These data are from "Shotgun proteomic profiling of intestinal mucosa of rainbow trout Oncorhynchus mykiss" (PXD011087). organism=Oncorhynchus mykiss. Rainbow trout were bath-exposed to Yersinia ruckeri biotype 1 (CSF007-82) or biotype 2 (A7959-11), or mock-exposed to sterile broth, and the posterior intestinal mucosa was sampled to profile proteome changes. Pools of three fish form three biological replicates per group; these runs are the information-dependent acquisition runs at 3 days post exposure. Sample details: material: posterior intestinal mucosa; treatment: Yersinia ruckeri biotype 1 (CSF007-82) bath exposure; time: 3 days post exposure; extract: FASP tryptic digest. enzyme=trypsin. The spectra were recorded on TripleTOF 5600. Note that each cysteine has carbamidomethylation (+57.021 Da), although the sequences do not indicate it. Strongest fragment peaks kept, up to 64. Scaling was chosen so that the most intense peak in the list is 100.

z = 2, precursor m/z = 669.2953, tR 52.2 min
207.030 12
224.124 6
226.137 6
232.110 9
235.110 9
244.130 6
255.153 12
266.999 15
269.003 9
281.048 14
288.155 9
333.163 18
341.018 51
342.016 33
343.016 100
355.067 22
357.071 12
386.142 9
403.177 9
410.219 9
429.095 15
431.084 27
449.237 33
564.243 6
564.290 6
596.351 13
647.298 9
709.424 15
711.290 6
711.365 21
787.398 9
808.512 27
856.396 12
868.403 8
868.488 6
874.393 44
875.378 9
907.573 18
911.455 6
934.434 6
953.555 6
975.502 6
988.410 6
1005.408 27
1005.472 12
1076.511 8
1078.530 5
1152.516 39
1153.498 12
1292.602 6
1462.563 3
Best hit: GQFMYFDSNTK (fairly confident)
Molecular formula: C60H84N14O19S
Precursor error: +0.2 ppm
Explained intensity: 17%
Bonds covered: 3 of 10
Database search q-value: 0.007
Measured neutral mass: 1336.576 Da
Stretches of unproven order: G1-Q2, F3-M4, Y5-D7, S8-K11
Peaks accounted for:
874.393 → y7
1152.516 → y9
449.237 → y4
856.396 → y7-H2O
988.410 → y8-NH3